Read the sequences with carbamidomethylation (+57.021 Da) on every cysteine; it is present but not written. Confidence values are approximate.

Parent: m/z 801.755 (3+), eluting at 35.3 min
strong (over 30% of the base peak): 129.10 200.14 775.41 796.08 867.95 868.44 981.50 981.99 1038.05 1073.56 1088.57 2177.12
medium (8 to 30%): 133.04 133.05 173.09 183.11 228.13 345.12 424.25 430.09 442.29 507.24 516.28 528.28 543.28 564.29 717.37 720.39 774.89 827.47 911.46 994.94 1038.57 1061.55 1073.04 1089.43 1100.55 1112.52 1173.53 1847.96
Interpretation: NLTLNIWDLGGQTSIRPYWR
Conf.: 0.70
Competing matches: NITLNIWDLGGQTSIRPYWR - 0.20
Annotation (first sequence):
y16++ isotope	981.99
a2	200.14
y14++	867.95
y18++	1088.57
y16++	981.50
y17++	1038.05
parent-NH3+++	796.08
y12++	717.37
y13++	774.89
b2	228.13
y3-NH3	507.24
int IWDL	528.28
y8-NH3	1061.55
y15	1847.96

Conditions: Sample details: organism: Schwanniomyces etchellsii; strain: CECT 11406; material: yeast cells. Cleavage enzyme: trypsin. Instrument | TripleTOF 6600+.